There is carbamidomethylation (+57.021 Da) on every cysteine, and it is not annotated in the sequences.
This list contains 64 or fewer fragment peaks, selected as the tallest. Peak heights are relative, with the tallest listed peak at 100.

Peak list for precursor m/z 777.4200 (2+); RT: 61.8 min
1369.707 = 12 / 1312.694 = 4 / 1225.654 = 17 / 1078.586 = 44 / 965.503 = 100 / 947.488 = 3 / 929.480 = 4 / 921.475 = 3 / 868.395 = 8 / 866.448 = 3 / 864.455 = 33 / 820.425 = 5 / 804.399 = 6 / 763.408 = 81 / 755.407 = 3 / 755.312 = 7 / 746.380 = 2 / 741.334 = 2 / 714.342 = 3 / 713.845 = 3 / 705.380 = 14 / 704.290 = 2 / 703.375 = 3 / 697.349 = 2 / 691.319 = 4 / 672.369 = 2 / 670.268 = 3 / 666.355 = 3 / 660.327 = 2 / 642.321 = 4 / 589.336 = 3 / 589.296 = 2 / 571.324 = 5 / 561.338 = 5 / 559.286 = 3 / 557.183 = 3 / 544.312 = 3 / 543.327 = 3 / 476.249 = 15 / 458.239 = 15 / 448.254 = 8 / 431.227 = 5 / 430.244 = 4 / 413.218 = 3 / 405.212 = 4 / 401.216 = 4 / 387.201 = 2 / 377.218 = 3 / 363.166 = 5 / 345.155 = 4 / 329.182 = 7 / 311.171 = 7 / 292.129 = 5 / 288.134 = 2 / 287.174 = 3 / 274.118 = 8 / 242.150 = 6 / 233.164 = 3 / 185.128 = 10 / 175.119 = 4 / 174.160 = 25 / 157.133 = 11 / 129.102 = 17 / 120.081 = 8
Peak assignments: 120.08 -> imm. F, 157.13 -> a2, 175.12 -> y1, 185.13 -> b2, 242.15 -> b3, 274.12 -> internal GSF-H2O, 292.13 -> internal GSF, 311.17 -> b4-H2O, 329.18 -> b4, 405.21 -> internal LGSF, 448.25 -> a5, 458.24 -> b5-H2O, 476.25 -> b5, 561.34 -> a6, 571.32 -> b6-H2O, 589.30 -> internal PGSAIY, 589.34 -> b6, 666.36 -> y6, 672.37 -> b7-H2O, 746.38 -> y7-NH3, 763.41 -> y7, 864.46 -> y8, 947.49 -> y9-H2O, 965.50 -> y9, 1078.59 -> y10, 1225.65 -> y11, 1312.69 -> y12, 1369.71 -> y13
Top candidate: ALGSFITTPGSAIYR 0.99
Mass error: +0.3 ppm; Share of listed intensity explained: 71%; Bonds covered: 9 of 14; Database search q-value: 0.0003; Residues the ladder does not order: A1-L2, G10-Y14

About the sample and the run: The sample material stems from Candida albicans. Proteomic identification of proteins carried by extracellular vesicles isolated from 48-h biofilms of Candida albicans, used to study the vesicles' roles in caspofungin tolerance, biofilm detachment and proteolytic activity. The deposited run covers vesicles from strain SC5314. Biofilm EVs (20 µg protein) lysed in SDS with sonication, TCA precipitated, SP3 bead cleanup, DTT/IAA, Trypsin/Lys-C digestion; nanoLC (PepMap C18) coupled to Q Exactive, data-dependent MS/MS, Mascot search against Swiss-Prot Fungi. Experimental condition: strain: SC5314; material: biofilm-derived extracellular vesicles; medium: RPMI 1640 with HEPES; time: 48 h biofilm growth. Digestion enzyme: trypsin. The mass spectrometer used for acquisition was Q Exactive HF.